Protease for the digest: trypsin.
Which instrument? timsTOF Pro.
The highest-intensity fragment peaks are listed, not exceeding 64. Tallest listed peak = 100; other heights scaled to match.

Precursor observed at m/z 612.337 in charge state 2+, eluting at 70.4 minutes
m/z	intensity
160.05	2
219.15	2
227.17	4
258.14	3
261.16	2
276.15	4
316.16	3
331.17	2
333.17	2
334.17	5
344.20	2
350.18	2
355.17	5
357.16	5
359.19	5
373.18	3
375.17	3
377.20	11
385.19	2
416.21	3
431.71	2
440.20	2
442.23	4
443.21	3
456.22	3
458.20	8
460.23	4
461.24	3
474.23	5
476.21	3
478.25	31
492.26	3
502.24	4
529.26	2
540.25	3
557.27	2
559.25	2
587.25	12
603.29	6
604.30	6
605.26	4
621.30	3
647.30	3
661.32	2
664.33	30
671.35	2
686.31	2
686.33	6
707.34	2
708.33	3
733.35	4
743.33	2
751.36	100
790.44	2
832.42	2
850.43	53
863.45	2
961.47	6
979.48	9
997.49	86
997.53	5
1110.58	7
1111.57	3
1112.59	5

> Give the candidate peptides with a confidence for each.
ILFVSWTTEK (99%)

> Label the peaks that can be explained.
227.17	b2
258.14	y2-H2O
276.15	y2
316.16	int. FVS-H2O
334.17	int. FVS
355.17	int. VSW-H2O
357.16	int. SWT-H2O
359.19	y3-H2O
373.18	int. VSW
375.17	int. SWT
377.20	y3
460.23	y4-H2O
474.23	int. VSWT
476.21	int. SWTT
478.25	y4
647.30	y5-NH3
664.33	y5
733.35	y6-H2O
751.36	y6
832.42	y7-H2O
850.43	y7
979.48	y8-H2O
997.49	y8
1110.58	y9